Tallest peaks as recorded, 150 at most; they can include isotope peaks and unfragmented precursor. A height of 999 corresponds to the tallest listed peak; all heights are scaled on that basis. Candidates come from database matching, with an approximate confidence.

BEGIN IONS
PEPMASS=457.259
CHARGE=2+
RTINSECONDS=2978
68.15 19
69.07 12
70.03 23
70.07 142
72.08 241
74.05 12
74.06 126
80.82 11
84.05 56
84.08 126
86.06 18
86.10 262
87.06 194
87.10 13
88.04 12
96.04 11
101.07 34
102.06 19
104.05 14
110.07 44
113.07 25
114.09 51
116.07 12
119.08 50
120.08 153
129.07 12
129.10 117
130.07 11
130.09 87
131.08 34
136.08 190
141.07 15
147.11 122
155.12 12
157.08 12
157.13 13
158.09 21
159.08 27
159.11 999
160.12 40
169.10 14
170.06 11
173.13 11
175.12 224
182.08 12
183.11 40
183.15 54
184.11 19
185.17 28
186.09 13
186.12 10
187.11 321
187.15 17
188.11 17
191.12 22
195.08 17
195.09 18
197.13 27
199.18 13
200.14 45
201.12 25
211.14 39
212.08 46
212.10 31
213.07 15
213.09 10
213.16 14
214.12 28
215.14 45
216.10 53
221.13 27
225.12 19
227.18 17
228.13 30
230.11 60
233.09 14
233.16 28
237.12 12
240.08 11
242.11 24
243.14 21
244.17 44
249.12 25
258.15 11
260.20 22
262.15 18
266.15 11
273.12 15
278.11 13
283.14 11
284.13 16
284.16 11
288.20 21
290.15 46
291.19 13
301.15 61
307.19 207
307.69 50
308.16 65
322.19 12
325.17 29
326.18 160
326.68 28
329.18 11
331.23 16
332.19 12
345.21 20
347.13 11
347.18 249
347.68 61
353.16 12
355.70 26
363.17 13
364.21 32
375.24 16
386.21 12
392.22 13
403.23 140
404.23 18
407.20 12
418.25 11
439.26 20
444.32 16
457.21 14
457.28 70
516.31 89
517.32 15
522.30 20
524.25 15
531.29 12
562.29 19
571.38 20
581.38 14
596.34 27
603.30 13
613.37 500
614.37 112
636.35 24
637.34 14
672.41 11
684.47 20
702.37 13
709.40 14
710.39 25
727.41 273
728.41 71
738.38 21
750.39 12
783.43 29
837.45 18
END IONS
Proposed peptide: SVNPLLDR
Estimated confidence: 99%
Mods: none
Molecular formula: C39H68N12O13
Theoretical neutral mass: 912.5029 Da
Cleavages seen: 6 of 7
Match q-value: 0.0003
Protein's organism: Segatella baroniae
Peak identities: 70.07 (imm(P)) | 72.08 (imm(V)) | 86.10 (imm(L/I)) | 87.06 (imm(N)) | 87.10 (imm(L/I) 13C) | 88.04 (imm(D)) | 158.09 (y1-NH3) | 159.11 (a2) | 160.12 (a2 13C) | 169.10 (b2-H2O) | 175.12 (y1) | 183.15 (internal-PL-CO) | 184.11 (internal-NP-CO) | 186.12 (internal-VN-CO) | 187.11 (b2) | 188.11 (b2 13C) | 199.18 (internal-LL-CO) | 211.14 (internal-PL) | 212.10 (internal-NP) | 214.12 (internal-VN) | 227.18 (internal-LL) | 273.12 (y2-NH3) | 283.14 (b3-H2O) | 284.13 (b3-NH3) | 290.15 (y2) | 301.15 (b3) | 307.19 (y5^2+) | 307.69 (y5^2+ 13C) | 355.70 (y6-NH3^2+) | 364.21 (y6^2+) | 386.21 (y3-NH3) | 403.23 (y3) | 404.23 (y3 13C) | 439.26 (internal-PLLD) | 516.31 (y4) | 517.32 (y4 13C) | 596.34 (y5-NH3) | 613.37 (y5) | 614.37 (y5 13C) | 709.40 (y6-H2O) | 710.39 (y6-NH3) | 727.41 (y6) | 728.41 (y6 13C)

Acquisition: The sample material stems from Segatella baroniae B14. Recorded for this sample: strain: B14; material: cells; medium: M2-B. Protease for the digest: trypsin. MS2 spectra: HCD, acquired on Q Exactive HF.